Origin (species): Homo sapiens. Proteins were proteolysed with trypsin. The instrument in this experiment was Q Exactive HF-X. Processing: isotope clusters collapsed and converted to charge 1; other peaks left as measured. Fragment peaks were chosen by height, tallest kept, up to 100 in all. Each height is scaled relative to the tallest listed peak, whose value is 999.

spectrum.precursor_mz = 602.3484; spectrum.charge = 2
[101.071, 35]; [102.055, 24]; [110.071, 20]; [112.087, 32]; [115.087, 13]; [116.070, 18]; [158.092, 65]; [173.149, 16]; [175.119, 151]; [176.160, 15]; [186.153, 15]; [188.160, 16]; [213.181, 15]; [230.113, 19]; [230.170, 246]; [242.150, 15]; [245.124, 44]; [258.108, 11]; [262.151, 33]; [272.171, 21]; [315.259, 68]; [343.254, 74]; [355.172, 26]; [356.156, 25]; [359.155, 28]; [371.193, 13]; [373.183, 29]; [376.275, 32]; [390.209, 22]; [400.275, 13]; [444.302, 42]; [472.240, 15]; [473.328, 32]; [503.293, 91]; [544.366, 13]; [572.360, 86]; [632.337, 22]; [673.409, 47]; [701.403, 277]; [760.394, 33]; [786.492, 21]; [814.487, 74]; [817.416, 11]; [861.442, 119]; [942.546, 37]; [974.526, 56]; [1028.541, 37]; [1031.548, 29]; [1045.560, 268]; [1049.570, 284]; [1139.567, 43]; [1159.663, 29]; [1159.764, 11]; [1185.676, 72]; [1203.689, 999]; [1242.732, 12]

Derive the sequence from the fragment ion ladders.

Precursor at m/z 602.3484 and 2+, hence neutral mass 1202.682 Da.

In the y series, reading runs from the C-terminus and begins at water plus a proton (19.018):
y1 175.119: +156.101 = R
y2 262.151: +87.032 = S
y3 390.209: +128.058 = Q
y4 503.293: +113.084 = L/I
y5 632.337: +129.044 = E
y6 760.394: +128.057 = Q
y7 861.442: +101.048 = T
Last y ion to whole peptide (MH+): 342.25 = L/I with the terminal +229.16

With a proton (1.007) as the starting point, the b ladder from the N-terminus reads:
b1 343.254: +342.247 = L/I with the terminal +229.16
b2 444.302: +101.048 = T
b3 572.360: +128.058 = Q
b4 701.403: +129.043 = E
b5 814.487: +113.084 = L/I
b6 942.546: +128.059 = Q
How far from the last b ion to MH+ minus water? 243.13 = a gap consistent with R + S

The sequence assigned to this spectrum is [+229.1629]-LTQEIQSR, and its computed mass is 1202.682 Da. These steps cannot tell L from I.

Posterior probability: 0.99
Interpreted peaks: prec 1203.689, b4 701.403, tag ion 230.170, y1 175.119, y7 861.442, y4 503.293, b3 572.360, b5 814.487, b1 343.254, a1 315.259, y1-NH3 158.092, a4 673.409, y2-NH3 245.124, b2 444.302, b6 942.546, immonium Q 101.071, y6 760.394, y2 262.151, immonium R-NH3 112.087, y3-NH3 373.183, int. TQE 359.155, immonium E 102.055, y3 390.209, y5 632.337, a5 786.492, int. TQEI 472.240, int. QEI 371.193, a3 544.366